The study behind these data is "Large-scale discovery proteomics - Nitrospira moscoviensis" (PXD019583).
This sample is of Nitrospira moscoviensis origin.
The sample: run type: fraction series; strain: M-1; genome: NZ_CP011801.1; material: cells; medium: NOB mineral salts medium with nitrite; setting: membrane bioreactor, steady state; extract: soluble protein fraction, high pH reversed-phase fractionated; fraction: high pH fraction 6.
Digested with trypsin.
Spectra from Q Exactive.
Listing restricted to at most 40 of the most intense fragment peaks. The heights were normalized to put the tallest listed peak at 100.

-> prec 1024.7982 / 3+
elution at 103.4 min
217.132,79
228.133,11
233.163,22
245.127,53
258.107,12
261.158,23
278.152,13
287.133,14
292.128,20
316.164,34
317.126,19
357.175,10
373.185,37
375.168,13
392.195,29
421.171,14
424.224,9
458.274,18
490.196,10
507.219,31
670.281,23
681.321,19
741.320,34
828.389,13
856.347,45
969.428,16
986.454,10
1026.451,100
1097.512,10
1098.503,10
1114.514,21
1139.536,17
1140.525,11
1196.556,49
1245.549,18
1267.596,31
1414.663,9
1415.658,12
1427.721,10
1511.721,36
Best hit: FLYQEFTGQMMGQPFAGIGIDAYDNMK
Certainty: confident
Alternative assignments: none in contention
Modified residues: none; Elemental formula: C139H202N32O41S3; Calculated mass: 3071.3867 Da; Precursor mass error: -4.5 ppm; Bond coverage: 20 of 26; From protein: DUF1579 domain-containing protein (NITMOv2_0449, A0A0K2G7H0); Location: 91-117; Protein's organism: Nitrospira moscoviensis; Observed mass: 3071.373 Da; Order not fixed by the main ion series: F1-L2, Q4-E5, T7-G8, M11-Q13, M26-K27
Explained peaks: int PF-CO (217.132) | int GIG (228.133) | a2 (233.163) | int PF (245.127) | int QE (258.107) | b2 (261.158) | y2 (278.152) | int TGQ (287.133) | int YQ (292.128) | int PFA (316.164) | int GQM (317.126) | int GIDA (357.175) | int QPF (373.185) | y3-NH3 (375.168) | y3 (392.195) | int YQE (421.171) | b3 (424.224) | y4-NH3 (490.196) | y4 (507.219) | y5 (670.281) | b5 (681.321) | y6 (741.320) | b6 (828.389) | y7 (856.347) | y8 (969.428) | b8 (986.454) | y9 (1026.451) | b9 (1114.514) | y10 (1139.536) | y11 (1196.556) | b10 (1245.549) | y12 (1267.596) | y13 (1414.663) | y13+i (1415.658) | y14 (1511.721)